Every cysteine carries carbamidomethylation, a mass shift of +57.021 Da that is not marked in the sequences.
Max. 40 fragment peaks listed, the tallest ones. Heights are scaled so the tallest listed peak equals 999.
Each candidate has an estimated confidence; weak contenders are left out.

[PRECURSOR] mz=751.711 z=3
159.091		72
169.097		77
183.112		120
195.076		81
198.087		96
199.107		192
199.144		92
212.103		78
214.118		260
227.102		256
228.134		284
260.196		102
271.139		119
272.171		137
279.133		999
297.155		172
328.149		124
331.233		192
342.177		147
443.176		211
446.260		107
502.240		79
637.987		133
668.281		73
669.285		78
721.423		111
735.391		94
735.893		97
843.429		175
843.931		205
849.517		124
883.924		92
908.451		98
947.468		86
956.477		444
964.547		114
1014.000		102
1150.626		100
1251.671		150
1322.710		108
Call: AGVNPETDFATWDKFKDALK, probability 99%
PTMs: none; Calculated monoisotopic mass: 2252.1113 Da; Intensity explained: 50%; From protein: Extracellular solute-binding protein family 1 (Cthe_1020, A3DE73); Protein positions: 177-196; Taxon: Acetivibrio thermocellus; Observed mass: 2252.111 Da
Matched peaks: Imm-W = 159.091, b3 = 228.134, y2 = 260.196, GVN internal = 271.139, PET internal = 328.149, y3 = 331.233, b4 = 342.177, PETD internal = 443.176, y4 = 446.260, y6 = 721.423, y12++ = 735.391, y12++ 13C = 735.893, y14++ = 843.429, y14++ 13C = 843.931, y7 = 849.517, y16-H2O++ = 947.468, y16++ = 956.477, y8 = 964.547, y9 = 1150.626, y10 = 1251.671, y11 = 1322.710

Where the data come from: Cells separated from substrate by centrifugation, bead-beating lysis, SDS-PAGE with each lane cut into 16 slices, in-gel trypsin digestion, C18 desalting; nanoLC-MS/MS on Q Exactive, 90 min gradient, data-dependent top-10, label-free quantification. The sample: organism: SEM1b microbial consortium (Ruminiclostridium thermocellum, Coprothermobacter proteolyticus, Methanothermobacter thermautotrophicus and others); material: cells from culture; medium: spruce cellulose medium; time: 13 h. Enzyme: trypsin. Instrument used: Q Exactive. Fragmentation used: HCD.